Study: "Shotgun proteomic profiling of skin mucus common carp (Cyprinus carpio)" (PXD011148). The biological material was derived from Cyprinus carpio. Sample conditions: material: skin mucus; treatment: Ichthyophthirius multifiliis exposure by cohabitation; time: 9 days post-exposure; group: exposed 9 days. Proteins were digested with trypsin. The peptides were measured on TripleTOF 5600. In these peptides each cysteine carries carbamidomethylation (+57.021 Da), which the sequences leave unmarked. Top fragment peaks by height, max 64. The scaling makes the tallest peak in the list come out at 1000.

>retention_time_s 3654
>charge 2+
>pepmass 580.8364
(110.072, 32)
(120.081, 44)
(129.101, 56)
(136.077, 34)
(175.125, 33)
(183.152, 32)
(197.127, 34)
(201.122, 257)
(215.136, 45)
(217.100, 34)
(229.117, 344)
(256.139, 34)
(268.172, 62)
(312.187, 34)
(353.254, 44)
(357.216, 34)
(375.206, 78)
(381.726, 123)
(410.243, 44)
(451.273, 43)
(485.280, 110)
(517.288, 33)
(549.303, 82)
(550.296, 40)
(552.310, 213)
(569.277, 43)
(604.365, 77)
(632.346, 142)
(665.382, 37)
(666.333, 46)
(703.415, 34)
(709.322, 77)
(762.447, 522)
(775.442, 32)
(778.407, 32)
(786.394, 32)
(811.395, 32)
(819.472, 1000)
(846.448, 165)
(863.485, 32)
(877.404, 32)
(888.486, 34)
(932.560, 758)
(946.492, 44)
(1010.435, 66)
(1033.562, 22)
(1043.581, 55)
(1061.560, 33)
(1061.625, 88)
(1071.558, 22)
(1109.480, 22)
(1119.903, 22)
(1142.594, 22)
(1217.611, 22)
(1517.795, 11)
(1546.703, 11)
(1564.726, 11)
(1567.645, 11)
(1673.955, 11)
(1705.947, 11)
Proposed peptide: VEIGPLTYIR 50%; else VELGPLTYIR 50%
The sequence fits with Ile and with Leu.
Measured neutral mass: 1159.658 Da
Assigned peaks for the leading candidate: 451.273 y3+ | 552.310 y4+ | 762.447 y6+ | 381.726 y6++ | 819.472 y7+ | 410.243 y7++ | 932.560 y8+ | 229.117 b2+ | 1043.581 y9-H2O+ | 201.122 a2+ | 197.127 int(LT-H2O) | 215.136 int(LT) | 136.077 imm Y